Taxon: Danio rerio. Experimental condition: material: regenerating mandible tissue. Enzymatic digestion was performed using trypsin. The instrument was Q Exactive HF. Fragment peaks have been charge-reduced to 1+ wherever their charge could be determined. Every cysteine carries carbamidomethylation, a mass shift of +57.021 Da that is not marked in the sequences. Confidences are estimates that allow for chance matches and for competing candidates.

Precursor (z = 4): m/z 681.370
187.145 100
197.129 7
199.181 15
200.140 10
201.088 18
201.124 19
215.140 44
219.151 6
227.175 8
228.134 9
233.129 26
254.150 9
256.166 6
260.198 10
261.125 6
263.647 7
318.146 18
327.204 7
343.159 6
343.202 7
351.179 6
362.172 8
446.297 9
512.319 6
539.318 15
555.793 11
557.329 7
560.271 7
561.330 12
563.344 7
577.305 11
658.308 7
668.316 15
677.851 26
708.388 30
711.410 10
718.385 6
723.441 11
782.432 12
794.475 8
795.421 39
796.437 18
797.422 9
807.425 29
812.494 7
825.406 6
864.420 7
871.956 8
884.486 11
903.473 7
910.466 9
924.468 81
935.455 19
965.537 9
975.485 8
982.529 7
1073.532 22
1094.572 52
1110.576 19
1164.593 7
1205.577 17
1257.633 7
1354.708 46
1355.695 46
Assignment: TISALAIAALAEAATPYGIESFDSVLK (prob. 90%)
Molecular formula: C124H200N28O40; Monoisotopic mass: 2721.4477 Da; Bonds covered: 12 of 26; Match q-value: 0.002; Organism: Danio rerio
Peaks accounted for:
a2: 187.145
b2-H2O: 197.129
internal-AE: 201.088
internal-IS: 201.124
b2: 215.140
internal-PY-CO: 233.129
internal-ALA: 256.166
y2: 260.198
internal-PY: 261.125
internal-PYG: 318.146
internal-AIAA: 327.204
internal-AEAA: 343.159
internal-TPY: 362.172
y4: 446.297
b6-H2O: 539.318
b6: 557.329
internal-PYGIE: 560.271
y5: 561.330
y12++: 677.851
y6: 708.388
b8-H2O: 723.441
b9-H2O: 794.475
y7: 795.421
b9: 812.494
y8: 924.468
y10: 1094.572
y22-NH3++: 1110.576
y11: 1257.633
y12: 1354.708